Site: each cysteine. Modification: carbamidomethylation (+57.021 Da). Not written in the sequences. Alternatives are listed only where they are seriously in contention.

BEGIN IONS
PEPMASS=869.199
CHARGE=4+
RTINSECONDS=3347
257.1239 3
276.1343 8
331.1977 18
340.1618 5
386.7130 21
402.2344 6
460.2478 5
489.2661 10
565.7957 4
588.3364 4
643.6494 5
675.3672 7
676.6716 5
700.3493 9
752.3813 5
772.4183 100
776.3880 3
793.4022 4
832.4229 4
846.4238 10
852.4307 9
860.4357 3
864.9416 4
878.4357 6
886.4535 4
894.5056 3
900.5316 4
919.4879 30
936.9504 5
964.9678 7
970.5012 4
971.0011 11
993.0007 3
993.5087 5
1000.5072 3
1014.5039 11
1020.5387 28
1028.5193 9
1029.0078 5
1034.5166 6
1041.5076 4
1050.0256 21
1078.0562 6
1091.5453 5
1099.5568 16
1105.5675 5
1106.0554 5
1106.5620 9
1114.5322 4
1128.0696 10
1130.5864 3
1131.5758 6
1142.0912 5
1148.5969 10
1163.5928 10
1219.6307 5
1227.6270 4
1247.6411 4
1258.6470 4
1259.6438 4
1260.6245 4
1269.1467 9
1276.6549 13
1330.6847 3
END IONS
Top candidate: LLSK[Carbamyl]EGPAHEPKFQYCVAVGAQTFPSVSAPSK
Confidence in the match: low, 60%
Alternative assignments: [Carbamyl]-LLSKEGPAHEPKFQYCVAVGAQTFPSVSAPSK - very low, 15%; anything else - very low, 25%
Explained peaks, taking the likeliest candidate:
ion	m/z
y8	772.4183
y9	919.4879
y10	1020.5387
y8^2+	386.7130
b18^2+	1050.0256
y3	331.1977
b19^2+	1099.5568
y13	1276.6549
b17^2+	1014.5039
y11	1148.5969
b21^2+	1163.5928
b20^2+	1128.0696
y5	489.2661
b23^3+	852.4307
b23-H2O^2+	1269.1467
b18^3+	700.3493
internal-FQ	276.1343
y7	675.3672
b16^2+	964.9678
y4	402.2344
y11-NH3	1131.5758
y9^2+	460.2478
b20^3+	752.3813
y12	1219.6307
b16^3+	643.6494
b17^3+	676.6716
b10	1105.5675
b18-NH3^2+	1041.5076
y11-H2O^2+	565.7957
y13-H2O M+1	1259.6438
y13-H2O	1258.6470
b22^2+	1227.6270
y6	588.3364
precursor-NH3^4+	864.9416
y11-H2O	1130.5864
internal-GAQ	257.1239

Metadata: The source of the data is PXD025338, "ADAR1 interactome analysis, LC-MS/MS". Source species: Homo sapiens. Digested with trypsin. Fragmentation by HCD; spectra measured on Q Exactive.